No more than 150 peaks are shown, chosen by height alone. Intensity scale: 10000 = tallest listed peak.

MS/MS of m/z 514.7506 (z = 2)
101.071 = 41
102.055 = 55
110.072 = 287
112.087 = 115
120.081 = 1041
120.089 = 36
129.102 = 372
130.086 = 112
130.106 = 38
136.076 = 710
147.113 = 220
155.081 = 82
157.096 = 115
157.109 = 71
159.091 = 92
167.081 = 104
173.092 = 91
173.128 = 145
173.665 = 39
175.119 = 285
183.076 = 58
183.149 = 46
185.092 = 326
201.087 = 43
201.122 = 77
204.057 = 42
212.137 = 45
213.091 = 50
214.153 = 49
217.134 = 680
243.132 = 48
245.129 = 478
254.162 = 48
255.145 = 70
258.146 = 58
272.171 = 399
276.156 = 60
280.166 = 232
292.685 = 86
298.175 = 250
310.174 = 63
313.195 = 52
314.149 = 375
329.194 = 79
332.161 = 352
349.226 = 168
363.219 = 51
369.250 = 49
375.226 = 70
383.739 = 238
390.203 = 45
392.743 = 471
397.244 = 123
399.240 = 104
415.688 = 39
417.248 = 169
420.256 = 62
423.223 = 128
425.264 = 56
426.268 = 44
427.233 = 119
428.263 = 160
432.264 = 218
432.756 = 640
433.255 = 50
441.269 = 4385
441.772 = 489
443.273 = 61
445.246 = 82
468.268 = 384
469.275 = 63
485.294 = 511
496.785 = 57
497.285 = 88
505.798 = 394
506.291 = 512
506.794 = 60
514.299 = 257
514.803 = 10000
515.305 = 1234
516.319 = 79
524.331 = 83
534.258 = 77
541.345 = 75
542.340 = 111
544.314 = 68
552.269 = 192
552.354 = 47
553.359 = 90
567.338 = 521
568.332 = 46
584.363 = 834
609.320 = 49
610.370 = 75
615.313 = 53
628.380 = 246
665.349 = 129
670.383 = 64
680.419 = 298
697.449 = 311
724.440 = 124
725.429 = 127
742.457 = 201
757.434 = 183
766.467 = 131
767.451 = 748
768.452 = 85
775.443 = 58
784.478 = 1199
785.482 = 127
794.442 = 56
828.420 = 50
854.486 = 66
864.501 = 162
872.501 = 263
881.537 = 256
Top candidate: EAYLEFEK 90%
PTMs: none | Formula: C48H69N9O16 | Calculated monoisotopic mass: 1027.4862 Da | Share of listed intensity explained: 9% | Bond coverage: 6 of 7 | Protein: PH and SEC7 domain-containing protein 1 (Psd, Q5DTT2) | Position in protein: 942-949 | Measured neutral mass: 1027.487 Da
Fragment ions: Imm-F (120.08), Imm-Y (136.08), y1-H2O (129.10), y1 (147.11), y4 (552.27), y5 (665.35), y3 (423.22), y1-NH3 (130.09), a2 (173.09), y4-H2O (534.26), y2 (276.16), b2-H2O (183.08), y2-H2O (258.15), a1 (102.06), y6 (828.42), b2 (201.09), y1-H2O isotope (130.11)

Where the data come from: Sample from Mus musculus. Recorded for this sample: genotype: wild type; material: forebrain; extract: integral membrane fraction (carbonate-extracted); time: adult. Proteins were cut into peptides with trypsin.